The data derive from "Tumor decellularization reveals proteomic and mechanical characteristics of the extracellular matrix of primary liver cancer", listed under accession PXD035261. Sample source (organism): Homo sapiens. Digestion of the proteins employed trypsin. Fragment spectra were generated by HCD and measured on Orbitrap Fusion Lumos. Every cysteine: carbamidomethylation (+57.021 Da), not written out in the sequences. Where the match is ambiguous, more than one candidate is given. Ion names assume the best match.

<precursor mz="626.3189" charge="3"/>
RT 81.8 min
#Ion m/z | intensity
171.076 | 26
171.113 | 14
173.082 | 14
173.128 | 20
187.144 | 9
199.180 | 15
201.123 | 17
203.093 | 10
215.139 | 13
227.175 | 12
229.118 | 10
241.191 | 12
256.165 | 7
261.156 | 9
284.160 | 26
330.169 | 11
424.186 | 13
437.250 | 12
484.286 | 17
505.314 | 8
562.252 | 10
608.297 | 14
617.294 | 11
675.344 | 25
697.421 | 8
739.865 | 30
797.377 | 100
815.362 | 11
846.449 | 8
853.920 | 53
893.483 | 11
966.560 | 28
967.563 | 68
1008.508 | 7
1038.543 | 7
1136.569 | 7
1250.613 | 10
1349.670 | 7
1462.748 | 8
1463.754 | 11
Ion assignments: 261.156 is y2 +NK, 893.483 is y7, 1008.508 is y8 +D, 1136.569 is y9 +Q, 1250.613 is y10 +N, 1349.670 is y11 +V, 675.344 is y11++, 739.865 is y12++ +E, 797.377 is y13++ +D, 853.920 is y14++ +I, 171.113 is b2 +GL, 617.294 is y10-NH3++, 199.180 is LI-CO internal, 201.123 is ID-CO internal, 227.175 is LI internal, 229.118 is ID internal
Match: GLIDEVNQDFTN[+0.9840]RINK (confidence 0.75); alternatively GLIDEVNQDFTNRIN[+0.9840]K (confidence 0.15)
Protein's organism: Homo sapiens